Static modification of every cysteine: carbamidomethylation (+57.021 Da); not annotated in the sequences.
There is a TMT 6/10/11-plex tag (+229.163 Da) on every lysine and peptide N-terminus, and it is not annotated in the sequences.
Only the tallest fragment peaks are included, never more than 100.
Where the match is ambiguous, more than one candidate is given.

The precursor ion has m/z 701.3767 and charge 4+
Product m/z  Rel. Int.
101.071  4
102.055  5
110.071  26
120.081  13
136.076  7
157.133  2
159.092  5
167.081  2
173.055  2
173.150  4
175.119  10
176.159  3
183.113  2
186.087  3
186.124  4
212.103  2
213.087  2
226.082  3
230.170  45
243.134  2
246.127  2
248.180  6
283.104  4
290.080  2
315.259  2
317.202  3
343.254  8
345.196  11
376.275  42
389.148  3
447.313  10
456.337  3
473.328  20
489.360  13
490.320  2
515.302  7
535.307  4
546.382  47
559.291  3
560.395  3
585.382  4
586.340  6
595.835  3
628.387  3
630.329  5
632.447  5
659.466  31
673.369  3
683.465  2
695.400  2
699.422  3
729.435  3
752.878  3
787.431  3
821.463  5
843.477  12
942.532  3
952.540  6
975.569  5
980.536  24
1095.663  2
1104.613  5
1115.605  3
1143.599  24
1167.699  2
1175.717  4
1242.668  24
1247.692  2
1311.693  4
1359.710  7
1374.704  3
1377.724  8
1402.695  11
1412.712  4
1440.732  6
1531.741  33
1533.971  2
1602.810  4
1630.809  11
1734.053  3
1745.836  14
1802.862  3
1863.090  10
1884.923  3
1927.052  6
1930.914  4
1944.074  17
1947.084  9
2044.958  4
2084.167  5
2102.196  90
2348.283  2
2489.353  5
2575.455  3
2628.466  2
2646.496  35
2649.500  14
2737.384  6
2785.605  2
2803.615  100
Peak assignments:
- 376.275: y1 +K
- 489.360: y2 +L
- 546.382: y3 +G
- 659.466: y4 +I
- 345.196: b1 +N[Deamidated]
- 515.302: b3 +GL
- 628.387: b4 +L
- 729.435: b5 +T
- 843.477: b6 +N
- 980.536: b7 +H
- 1143.599: b8 +Y
- 1242.668: b9 +V
- 1402.695: b10 +C
- 1531.741: b11 +E
- 1630.809: b12 +V
- 1745.836: b13 +D
- 1802.862: b14 +G
- 1930.914: b15 +Q
- 2044.958: b16 +N
- 317.202: a1
- 952.540: a7
- 1115.605: a8
- 1374.704: a10
- 1602.810: a12
- 389.148: VCE internal
- 101.071: imm(Q)
- 102.055: imm(E)
- 110.071: imm(H)
- 136.076: imm(Y)
- 230.170: intact tag
Match: N[Deamidated]GLLTNHYVCEVDGQNVIGLK
Posterior probability: 99%
Monoisotopic mass: 2801.4788 Da | Bond coverage: 19 of 20 | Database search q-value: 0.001 | Protein's organism: Homo sapiens

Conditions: Sample organism: Homo sapiens. Experimental condition: material: esophageal biopsy; multiplexed: Barrett's esophagus, paired adjacent normal and non-Barrett's control biopsies. Protease used: trypsin. Instrument | Q Exactive HF-X. Fragment m/z values are singly charged equivalents where a charge could be assigned, and as recorded otherwise.